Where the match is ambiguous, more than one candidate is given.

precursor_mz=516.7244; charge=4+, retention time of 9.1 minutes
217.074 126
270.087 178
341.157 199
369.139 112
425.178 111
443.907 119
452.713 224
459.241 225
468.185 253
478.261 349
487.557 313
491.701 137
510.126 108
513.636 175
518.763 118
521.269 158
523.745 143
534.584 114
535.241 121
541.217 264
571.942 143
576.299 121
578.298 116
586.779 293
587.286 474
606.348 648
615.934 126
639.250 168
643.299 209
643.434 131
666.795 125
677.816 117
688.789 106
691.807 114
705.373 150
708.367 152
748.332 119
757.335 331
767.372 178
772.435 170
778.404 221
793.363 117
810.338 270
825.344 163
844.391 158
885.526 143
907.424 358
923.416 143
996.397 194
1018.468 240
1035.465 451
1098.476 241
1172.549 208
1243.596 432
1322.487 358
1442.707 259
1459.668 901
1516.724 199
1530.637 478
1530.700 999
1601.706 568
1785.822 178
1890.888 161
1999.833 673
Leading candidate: M(ox)ADEAASEAHQEGDTRTTK
Conf.: high
Competing matches: none
Calculated mass: 2062.8862 Da | Error: -8.6 ppm | Neutral mass: 2062.868 Da | Order not fixed by the main ion series: M1-A2, D3-E4, S7-E8, G13-D14, T15-K19
Identified fragments:
425.178,internal-SEAH
534.584,y15+++
541.217,b6-CH4SO
586.779,y10++
606.348,y5
615.934,y17+++
677.816,y12-H2O++
757.335,y14-NH3++
778.404,y7
907.424,y8
923.416,y17++
1018.468,y9-NH3
1035.465,y9
1172.549,y10
1243.596,y11
1459.668,y13
1530.700,y14
1601.706,y15

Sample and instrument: Sample source (organism): Rattus norvegicus. Recorded for this sample: material: striatal slice releasate; extract: C18 microbead capture. Note that the peptides were measured with no protease digestion. Data acquired on timsTOF Pro 2.